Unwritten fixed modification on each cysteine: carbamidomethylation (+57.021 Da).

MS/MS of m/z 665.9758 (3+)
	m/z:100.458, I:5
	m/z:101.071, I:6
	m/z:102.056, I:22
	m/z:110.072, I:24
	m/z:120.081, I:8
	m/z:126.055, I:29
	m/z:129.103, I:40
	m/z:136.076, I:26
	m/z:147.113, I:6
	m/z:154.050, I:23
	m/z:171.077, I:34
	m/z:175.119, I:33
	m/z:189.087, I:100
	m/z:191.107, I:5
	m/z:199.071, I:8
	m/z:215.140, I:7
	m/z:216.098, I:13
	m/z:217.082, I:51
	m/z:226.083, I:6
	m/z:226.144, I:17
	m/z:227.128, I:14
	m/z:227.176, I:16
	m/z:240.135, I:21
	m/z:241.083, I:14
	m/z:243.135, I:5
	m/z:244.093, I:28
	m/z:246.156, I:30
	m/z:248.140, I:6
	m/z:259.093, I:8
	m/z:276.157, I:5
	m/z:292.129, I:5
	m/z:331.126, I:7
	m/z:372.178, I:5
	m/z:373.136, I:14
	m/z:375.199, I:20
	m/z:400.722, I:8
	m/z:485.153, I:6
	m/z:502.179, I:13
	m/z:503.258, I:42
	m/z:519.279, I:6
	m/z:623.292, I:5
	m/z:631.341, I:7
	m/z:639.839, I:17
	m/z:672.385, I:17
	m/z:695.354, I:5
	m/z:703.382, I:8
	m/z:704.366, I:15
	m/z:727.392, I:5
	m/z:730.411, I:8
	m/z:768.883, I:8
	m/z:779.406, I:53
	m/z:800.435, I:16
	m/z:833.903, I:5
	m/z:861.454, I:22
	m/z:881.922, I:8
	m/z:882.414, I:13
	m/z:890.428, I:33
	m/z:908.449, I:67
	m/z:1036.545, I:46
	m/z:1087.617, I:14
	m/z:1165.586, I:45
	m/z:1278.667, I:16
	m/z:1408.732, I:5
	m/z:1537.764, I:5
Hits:
- SENEEELEKELYQEAR (99%)
Theoretical neutral mass: 1994.9069 Da | Precursor error: -0.7 ppm | Matched intensity: 65% | Backbone bonds with an ion: 13 of 15 | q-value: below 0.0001 | Species: Mus musculus | Order not shown by the fragments: S1-E2, L11-Y12
Fragment matches:
101.071  imm Q
102.056  imm E
136.076  imm Y
175.119  y1
189.087  a2
199.071  b2-H2O
215.140  internal EL-CO
216.098  internal EN-CO
217.082  b2
226.083  internal EN-H2O
241.083  internal EE-H2O
243.135  internal EL
244.093  internal EN
246.156  y2
259.093  internal EE
292.129  internal YQ
331.126  b3
372.178  internal EEL
373.136  internal ENE
375.199  y3
502.179  internal ENEE
503.258  y4
639.839  y10++
695.354  y11-H2O++
704.366  y11++
768.883  y12++
779.406  y6
890.428  y14++
908.449  y7
1036.545  y8
1165.586  y9
1278.667  y10

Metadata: The sample originates from Mus musculus. Conditions of this sample: strain: NIH3T3; material: cell lysate; extract: biotinylated 20(S)-hydroxycholesterol probe pulldown. Proteolysis was carried out with trypsin. Precursor fragmentation: HCD.